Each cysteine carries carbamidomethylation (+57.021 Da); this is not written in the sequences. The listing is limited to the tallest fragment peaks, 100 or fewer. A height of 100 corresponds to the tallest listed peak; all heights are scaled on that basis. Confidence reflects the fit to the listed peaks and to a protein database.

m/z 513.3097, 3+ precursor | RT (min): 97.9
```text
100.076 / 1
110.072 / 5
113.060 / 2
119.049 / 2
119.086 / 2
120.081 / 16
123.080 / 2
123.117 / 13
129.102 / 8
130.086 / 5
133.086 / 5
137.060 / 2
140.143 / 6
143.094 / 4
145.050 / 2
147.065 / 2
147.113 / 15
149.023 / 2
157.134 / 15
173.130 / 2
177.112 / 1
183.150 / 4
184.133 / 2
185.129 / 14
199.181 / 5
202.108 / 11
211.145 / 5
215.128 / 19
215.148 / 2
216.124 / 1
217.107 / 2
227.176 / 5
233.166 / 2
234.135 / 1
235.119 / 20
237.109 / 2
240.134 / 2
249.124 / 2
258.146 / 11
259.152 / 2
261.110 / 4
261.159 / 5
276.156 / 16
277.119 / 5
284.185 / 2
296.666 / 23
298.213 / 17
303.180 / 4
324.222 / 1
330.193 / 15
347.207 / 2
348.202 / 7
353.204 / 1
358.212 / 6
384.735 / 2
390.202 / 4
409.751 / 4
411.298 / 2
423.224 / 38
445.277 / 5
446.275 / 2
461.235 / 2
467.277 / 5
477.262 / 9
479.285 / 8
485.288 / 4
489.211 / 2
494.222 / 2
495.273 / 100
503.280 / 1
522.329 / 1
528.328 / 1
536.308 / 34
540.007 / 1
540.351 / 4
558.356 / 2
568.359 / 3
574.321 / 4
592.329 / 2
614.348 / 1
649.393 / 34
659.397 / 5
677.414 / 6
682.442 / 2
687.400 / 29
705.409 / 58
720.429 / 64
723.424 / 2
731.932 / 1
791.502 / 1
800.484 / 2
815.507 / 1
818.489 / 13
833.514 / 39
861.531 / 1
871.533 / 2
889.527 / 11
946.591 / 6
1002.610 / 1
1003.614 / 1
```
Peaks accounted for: 147.113 = y(1) +K, 276.156 = y(2) +E, 423.224 = y(3) +F, 536.308 = y(4) +L, 649.393 = y(5) +L, 720.429 = y(6) +A, 833.514 = y(7) +L, 946.591 = y(8) +L, 522.329 = y(9)^2 +P, 235.119 = b(2) +HP, 348.202 = b(3) +L, 495.273 = b(4) +F, 592.329 = b(5) +P, 296.666 = b(5)^2, 705.409 = b(6) +L, 353.204 = b(6)^2, 818.489 = b(7) +L, 409.751 = b(7)^2, 889.527 = b(8) +A, 1002.610 = b(9) +L, 558.356 = b(10)^2 +L, 129.102 = y(1)-18, 130.086 = y(1)-17, 258.146 = y(2)-18, 815.507 = y(7)-18, 217.107 = b(2)-18, 330.193 = b(3)-18, 477.262 = b(4)-18, 687.400 = b(6)-18, 800.484 = b(7)-18, 467.277 = a(4), 677.414 = a(6), 861.531 = a(8), 157.134 = LA-28 internal, 183.150 = PL-28 internal, 185.129 = LA internal, 199.181 = LL-28 internal, 211.145 = PL internal, 227.176 = LL internal, 233.166 = LF-28 internal, 249.124 = FE-28 internal, 261.159 = LF internal, 277.119 = FE internal, 298.213 = LLA internal, 358.212 = PLF internal, 390.202 = LFE internal, 411.298 = LLAL internal, 110.072 = imm H, 120.081 = imm F, 1003.614 = b(9) M+1
Best match: HPLFPLLALLFEK
Estimated probability: 0.50
Competing matches: HPLFPLLALIFEK (0.50)
Mass alone cannot separate the I and L versions.
Observed mass: 1536.907 Da

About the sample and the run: Taxonomy: Homo sapiens. The sample: extract: K-GG peptide immunoprecipitation; treatment: none. The proteins were cleaved with trypsin. The fragmentation method was HCD.